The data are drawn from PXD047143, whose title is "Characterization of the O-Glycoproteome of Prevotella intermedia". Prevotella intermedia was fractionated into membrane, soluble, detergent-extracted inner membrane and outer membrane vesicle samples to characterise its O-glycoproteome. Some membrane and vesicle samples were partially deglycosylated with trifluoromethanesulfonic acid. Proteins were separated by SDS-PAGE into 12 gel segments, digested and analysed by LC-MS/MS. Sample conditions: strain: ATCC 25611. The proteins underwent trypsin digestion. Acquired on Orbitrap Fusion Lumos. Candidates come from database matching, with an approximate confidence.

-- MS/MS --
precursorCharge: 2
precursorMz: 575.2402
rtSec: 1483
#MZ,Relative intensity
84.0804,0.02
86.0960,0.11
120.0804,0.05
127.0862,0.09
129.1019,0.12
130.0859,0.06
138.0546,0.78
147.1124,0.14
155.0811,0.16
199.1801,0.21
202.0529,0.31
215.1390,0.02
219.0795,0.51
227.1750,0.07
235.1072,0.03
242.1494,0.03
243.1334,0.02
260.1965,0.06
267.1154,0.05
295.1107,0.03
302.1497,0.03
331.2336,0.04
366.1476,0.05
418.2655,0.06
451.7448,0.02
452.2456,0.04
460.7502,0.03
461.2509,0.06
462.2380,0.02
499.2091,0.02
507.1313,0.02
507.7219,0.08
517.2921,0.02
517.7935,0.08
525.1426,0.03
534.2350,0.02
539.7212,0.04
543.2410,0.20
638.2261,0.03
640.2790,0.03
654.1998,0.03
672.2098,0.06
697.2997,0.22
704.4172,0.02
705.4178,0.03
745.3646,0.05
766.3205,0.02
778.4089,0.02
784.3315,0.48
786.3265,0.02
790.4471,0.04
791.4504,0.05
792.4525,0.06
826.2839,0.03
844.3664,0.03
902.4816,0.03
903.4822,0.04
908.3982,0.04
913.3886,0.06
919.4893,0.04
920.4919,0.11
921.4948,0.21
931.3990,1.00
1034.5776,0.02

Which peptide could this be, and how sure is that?
AM[Oxidation]FSGC[Cysteinyl]SALK
Certainty: probable
Alternatives: -

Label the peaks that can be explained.
147.1124 → y1 +K
260.1965 → y2 +L
331.2336 → y3 +A
418.2655 → y4 +S
640.2790 → y5 +C[Cysteinyl]
697.2997 → y6 +G
784.3315 → y7 +S
931.3990 → y8 +F
539.7212 → y9²⁺ +M[Oxidation]
219.0795 → b2 +AM[Oxidation]
366.1476 → b3 +F
129.1019 → y1-H2O
130.0859 → y1-NH3
766.3205 → y7-H2O
913.3886 → y8-H2O
507.7219 → y9-CH4SO²⁺
155.0811 → b2-CH4SO
302.1497 → b3-CH4SO
826.2839 → b8-CH4SO
543.2410 → prec-CH4SO²⁺
235.1072 → int(FS)
267.1154 → int(M[Oxidation]F-CO)
295.1107 → int(M[Oxidation]F)
84.0804 → imm. K-NH3
86.0960 → imm. L/I
120.0804 → imm. F

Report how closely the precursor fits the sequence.
The deviation from the calculated m/z of 575.2405 is -0.5 ppm.

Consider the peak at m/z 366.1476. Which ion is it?
That peak, m/z 366.1476, is b3: the first 3 residues (AMF), charge 1+.

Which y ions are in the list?
y1, y2, y3, y4, y5, y6, y7, y8 and y9.